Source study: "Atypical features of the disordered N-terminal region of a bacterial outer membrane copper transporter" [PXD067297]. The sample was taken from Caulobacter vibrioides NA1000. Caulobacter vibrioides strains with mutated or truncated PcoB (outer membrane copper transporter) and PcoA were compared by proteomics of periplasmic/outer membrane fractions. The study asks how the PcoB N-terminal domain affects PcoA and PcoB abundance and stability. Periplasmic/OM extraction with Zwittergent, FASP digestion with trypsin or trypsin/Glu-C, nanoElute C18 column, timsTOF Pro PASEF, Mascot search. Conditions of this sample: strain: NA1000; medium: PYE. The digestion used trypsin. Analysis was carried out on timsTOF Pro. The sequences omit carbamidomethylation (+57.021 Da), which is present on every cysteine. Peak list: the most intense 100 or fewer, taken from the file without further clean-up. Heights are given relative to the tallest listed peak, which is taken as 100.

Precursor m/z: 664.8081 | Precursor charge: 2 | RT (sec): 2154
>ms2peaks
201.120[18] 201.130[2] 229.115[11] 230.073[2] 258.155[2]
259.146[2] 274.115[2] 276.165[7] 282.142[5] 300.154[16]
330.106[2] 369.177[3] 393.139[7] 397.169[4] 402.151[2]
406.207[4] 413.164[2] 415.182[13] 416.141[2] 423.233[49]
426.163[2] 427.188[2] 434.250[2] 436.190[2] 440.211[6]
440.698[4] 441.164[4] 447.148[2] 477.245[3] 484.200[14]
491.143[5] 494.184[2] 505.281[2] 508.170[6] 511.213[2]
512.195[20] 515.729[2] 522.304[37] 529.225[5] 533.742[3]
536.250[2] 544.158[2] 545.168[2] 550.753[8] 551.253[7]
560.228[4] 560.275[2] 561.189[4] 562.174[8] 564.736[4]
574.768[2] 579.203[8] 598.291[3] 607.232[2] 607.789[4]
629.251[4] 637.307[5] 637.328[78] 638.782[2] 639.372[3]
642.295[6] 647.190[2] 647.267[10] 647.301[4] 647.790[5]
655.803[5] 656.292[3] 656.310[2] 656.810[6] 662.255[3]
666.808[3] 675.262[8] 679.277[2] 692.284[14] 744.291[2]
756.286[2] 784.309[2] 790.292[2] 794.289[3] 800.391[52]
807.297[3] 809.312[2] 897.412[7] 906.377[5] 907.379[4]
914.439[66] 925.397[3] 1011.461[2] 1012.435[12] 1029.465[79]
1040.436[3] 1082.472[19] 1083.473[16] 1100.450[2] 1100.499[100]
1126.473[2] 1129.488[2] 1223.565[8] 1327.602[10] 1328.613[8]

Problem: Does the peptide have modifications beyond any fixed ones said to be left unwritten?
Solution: The answer is no.

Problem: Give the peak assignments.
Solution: 276.165 = y2 +TR; 423.233 = y3 +F; 522.304 = y4 +V; 637.328 = y5 +D; 800.391 = y6 +Y; 914.439 = y7 +N; 1029.465 = y8 +D; 1100.499 = y9 +A; 550.753 = y9^2; 229.115 = b2 +DL; 300.154 = b3 +A; 415.182 = b4 +D; 529.225 = b5 +N; 692.284 = b6 +Y; 906.377 = b8 +DV; 258.155 = y2-18; 406.207 = y3-17; 505.281 = y4-17; 897.412 = y7-17; 1011.461 = y8-18; 1012.435 = y8-17; 1082.472 = y9-18; 598.291 = y10-18^2; 282.142 = b3-18; 397.169 = b4-18; 511.213 = b5-18; 512.195 = b5-17; 675.262 = b6-17; 790.292 = b7-17; 201.120 = a2; 655.803 = precursor-18^2; 656.292 = precursor-17^2; 1328.613 = precursor; 393.139 = internal DNY; 508.170 = internal DNYD; 551.253 = y9^2 isotope; 656.310 = precursor-18^2 isotope; 907.379 = b8 isotope; 1083.473 = y9-18 isotope

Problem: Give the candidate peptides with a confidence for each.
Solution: DLADNYDVFTR (firm)

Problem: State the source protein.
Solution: Alkyl hydroperoxide reductase C (CCNA_03012, A0A0H3CDP2), residues 53 to 63.

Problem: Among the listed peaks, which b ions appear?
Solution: b2, b3, b4, b5, b6 and b8.

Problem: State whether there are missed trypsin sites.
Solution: The peptide contains none.

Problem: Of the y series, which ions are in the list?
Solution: y2, y3, y4, y5, y6, y7, y8 and y9.